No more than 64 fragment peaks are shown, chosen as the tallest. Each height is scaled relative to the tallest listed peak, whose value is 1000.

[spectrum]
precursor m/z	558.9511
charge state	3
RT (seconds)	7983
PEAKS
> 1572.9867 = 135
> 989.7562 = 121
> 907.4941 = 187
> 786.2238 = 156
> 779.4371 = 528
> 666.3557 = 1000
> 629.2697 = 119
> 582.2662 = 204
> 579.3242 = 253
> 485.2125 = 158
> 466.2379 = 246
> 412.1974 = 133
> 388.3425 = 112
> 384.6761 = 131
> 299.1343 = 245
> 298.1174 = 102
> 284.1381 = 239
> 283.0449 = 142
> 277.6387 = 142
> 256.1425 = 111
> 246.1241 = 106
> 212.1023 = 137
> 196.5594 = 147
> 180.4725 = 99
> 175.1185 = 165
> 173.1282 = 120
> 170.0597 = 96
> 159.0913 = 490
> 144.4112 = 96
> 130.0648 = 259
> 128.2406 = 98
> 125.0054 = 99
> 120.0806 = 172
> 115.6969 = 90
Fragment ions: y(1)+ +R = 175.1185, y(3)+ +QY = 466.2379, y(4)+ +L = 579.3242, y(5)+ +S = 666.3557, y(6)+ +I = 779.4371, y(7)+ +Q = 907.4941, b(2)+ +PN = 212.1023, b(3)+ +S = 299.1343, b(4)+ +W = 485.2125, b(5)+ +P = 582.2662, int WP-CO = 256.1425, int WP = 284.1381, int PWQ = 412.1974, W immonium = 159.0913
Peptide call: PNSWPWQISLQYR [secure, 99%]
Calculated mass: 1673.8314 Da
Precursor mass error: +0.0 ppm
Share of listed intensity explained: 62%
Bond coverage: 10 of 12
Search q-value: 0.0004
From protein: pancreatic elastase (CELA1, A0A671UDT7)
Residues: 40-52
Precursor neutral mass: 1673.831 Da
Order not shown by the fragments: P1-N2, Q11-Y12

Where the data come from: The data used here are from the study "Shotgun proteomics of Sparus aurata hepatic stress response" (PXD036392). The sample was sourced from Sparus aurata. The sample: material: liver; trial: overcrowding; time: 54 days. Cleavage enzyme: trypsin. MS used: Q Exactive.